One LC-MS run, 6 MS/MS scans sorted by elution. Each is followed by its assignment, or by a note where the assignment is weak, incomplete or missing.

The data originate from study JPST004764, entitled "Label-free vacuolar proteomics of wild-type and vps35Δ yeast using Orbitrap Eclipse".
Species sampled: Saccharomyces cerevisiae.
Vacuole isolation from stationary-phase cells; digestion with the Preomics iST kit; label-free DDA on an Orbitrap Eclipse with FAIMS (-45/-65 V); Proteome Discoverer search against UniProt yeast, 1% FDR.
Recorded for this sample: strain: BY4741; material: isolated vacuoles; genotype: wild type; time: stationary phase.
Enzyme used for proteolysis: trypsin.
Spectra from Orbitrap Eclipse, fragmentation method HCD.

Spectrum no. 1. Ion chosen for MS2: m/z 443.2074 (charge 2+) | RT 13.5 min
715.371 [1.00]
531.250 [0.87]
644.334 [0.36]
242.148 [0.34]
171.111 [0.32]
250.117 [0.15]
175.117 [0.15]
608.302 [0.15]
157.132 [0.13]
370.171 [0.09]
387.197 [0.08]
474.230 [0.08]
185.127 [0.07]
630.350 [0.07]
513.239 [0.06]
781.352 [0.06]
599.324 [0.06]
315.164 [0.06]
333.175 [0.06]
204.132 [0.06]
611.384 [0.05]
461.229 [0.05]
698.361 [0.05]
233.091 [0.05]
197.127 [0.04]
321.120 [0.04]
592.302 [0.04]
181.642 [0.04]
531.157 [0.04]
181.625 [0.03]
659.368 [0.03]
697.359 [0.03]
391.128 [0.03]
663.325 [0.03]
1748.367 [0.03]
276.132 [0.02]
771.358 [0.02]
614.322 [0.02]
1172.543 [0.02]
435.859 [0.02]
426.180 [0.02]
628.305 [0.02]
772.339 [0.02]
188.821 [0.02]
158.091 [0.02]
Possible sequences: unidentified
Some peaks fit a peptide that may have been co-isolated: AVALGSPDR (2+, m/z 443.24): b2 171.111, y1 175.117, b3 242.148, y3 387.197, y4 474.230, y5 531.250, y6 644.334, y7 715.371

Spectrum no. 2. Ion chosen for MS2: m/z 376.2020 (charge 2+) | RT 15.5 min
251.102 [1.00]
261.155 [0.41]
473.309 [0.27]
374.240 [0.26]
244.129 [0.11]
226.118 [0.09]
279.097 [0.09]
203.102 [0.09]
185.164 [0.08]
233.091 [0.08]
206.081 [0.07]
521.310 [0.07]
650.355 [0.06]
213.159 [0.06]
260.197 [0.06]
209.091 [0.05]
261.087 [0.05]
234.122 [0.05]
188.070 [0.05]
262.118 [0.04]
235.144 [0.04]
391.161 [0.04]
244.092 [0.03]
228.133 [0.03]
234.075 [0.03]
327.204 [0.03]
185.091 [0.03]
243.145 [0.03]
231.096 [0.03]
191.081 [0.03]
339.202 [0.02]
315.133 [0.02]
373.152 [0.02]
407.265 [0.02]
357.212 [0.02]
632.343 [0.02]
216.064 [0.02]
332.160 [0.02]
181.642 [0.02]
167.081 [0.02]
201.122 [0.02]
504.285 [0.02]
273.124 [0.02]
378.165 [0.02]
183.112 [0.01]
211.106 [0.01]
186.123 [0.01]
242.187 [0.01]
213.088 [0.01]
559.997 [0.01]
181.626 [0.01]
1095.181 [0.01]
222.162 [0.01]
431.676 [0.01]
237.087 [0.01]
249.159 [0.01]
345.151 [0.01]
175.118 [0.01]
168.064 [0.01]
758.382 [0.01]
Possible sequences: not identified

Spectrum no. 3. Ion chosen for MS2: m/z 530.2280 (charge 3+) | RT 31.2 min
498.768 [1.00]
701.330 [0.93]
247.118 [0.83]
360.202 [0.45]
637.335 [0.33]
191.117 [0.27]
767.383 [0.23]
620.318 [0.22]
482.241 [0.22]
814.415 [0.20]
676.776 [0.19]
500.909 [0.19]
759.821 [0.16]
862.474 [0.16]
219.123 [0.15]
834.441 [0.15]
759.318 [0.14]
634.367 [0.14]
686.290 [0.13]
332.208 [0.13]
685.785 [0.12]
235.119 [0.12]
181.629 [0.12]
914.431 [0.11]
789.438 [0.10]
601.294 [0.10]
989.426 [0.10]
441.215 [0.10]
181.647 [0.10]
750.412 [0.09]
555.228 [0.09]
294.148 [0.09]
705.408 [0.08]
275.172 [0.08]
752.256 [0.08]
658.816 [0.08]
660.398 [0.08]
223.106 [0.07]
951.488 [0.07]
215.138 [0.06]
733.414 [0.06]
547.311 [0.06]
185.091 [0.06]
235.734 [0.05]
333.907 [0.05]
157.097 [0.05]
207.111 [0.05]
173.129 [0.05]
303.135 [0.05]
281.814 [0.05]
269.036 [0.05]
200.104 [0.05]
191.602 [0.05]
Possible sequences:
  AFEDHSWDYYQK | 70%
  something unlisted | 30%
Matched peaks: {"191.117": "a2", "275.172": "y2", "555.228": "y8-17(2+)", "601.294": "y4", "676.776": "y10-18(2+)", "685.785": "y10(2+)", "686.290": "y10(2+) M+1", "759.318": "y11(2+)", "759.821": "y11(2+) M+1", "989.426": "y7"}

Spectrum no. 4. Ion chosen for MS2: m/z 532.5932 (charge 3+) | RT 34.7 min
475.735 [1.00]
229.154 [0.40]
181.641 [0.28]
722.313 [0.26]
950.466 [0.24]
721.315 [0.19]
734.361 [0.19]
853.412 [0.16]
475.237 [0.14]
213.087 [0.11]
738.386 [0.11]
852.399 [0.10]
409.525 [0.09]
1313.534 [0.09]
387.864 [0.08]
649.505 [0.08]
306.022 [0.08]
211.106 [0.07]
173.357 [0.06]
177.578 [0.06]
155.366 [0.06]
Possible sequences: none found

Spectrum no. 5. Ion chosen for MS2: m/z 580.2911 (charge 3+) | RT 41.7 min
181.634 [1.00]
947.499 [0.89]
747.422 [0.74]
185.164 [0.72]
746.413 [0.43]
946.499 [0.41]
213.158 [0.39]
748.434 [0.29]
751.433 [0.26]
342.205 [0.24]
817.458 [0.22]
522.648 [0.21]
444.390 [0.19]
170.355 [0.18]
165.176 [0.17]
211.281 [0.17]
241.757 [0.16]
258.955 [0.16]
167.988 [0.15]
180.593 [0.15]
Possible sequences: no peptide assigned

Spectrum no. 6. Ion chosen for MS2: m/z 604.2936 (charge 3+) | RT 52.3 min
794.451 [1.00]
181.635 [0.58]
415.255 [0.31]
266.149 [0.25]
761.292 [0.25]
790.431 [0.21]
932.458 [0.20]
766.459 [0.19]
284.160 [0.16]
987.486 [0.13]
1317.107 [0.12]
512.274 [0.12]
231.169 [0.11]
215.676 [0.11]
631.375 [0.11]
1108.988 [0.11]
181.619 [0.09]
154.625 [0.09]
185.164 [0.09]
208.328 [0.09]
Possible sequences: no confident match